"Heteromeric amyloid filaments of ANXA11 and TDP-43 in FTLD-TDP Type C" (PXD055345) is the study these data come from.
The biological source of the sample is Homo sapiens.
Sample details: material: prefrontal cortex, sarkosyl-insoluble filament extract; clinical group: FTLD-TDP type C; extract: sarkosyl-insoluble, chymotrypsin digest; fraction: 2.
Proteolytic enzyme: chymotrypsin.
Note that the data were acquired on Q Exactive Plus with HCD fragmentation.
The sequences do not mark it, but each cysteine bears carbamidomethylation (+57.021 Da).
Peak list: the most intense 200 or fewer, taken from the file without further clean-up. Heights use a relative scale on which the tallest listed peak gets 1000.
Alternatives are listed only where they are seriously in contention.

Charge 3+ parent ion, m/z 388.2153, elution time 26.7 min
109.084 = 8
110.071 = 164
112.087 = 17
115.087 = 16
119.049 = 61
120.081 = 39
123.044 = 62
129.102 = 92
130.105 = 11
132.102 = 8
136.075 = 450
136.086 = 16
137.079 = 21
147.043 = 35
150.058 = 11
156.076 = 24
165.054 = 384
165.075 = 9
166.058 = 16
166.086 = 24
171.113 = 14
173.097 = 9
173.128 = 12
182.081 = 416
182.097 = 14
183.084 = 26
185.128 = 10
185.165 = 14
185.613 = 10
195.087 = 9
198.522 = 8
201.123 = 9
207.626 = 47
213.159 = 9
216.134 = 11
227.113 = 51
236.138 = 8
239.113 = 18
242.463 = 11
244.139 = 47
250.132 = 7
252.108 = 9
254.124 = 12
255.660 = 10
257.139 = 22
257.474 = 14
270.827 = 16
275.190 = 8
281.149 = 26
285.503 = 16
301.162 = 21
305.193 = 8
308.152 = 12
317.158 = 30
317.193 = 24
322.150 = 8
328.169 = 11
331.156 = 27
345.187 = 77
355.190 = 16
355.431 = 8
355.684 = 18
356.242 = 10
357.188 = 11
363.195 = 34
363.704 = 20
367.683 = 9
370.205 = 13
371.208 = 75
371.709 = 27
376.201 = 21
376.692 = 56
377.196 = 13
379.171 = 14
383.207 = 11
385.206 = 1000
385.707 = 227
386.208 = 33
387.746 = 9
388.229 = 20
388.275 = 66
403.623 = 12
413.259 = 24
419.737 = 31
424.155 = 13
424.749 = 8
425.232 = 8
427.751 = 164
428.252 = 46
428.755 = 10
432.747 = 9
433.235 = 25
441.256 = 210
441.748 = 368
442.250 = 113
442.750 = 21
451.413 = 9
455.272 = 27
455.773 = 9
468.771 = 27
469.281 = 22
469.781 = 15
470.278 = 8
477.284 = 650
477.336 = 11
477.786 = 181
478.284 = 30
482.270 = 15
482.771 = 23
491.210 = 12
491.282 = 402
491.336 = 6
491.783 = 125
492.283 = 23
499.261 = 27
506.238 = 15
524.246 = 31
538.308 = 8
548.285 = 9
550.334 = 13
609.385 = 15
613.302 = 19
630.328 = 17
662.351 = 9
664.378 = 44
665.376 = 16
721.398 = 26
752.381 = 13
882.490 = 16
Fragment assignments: imm(R-NH3) = 112.087 | imm(Y) = 136.075 | imm(Y) 13C = 137.079 | b3++ = 173.097 | y1+ = 182.081 | y1+ 13C = 183.084 | internal IV-CO = 185.165 | internal IV = 213.159 | b2-NH3+ = 227.113 | b2+ = 244.139 | b5++ = 250.132 | y2+ = 281.149 | a3+ = 317.193 | internal GNR = 328.169 | b3+ = 345.187 | b7-H2O++ = 376.201 | b7-NH3++ = 376.692 | b7-NH3++ 13C = 377.196 | b7++ = 385.206 | b7++ 13C = 385.707 | b7++ 13C2 = 386.208 | b8-H2O++ = 432.747 | b8-NH3++ = 433.235 | internal GNRI = 441.256 | b8++ = 441.748 | b8++ 13C = 442.250 | b8++ 13C2 = 442.750 | b9-NH3++ = 482.771 | b9++ = 491.282 | b9++ 13C = 491.783 | b9++ 13C2 = 492.283 | b5+ = 499.261 | y9++ = 538.308 | y4+ = 550.334 | b6+ = 613.302 | y5+ = 664.378 | y5+ 13C = 665.376 | y6+ = 721.398 | b7-NH3+ = 752.381 | b8+ = 882.490
Rank 1: SRTPGNRIVY (secure)
Mods: none | Chemical formula: C50H83N17O15 | Precursor mass error: -1.2 ppm | Bonds covered: 9 of 9 | Protein's organism: Homo sapiens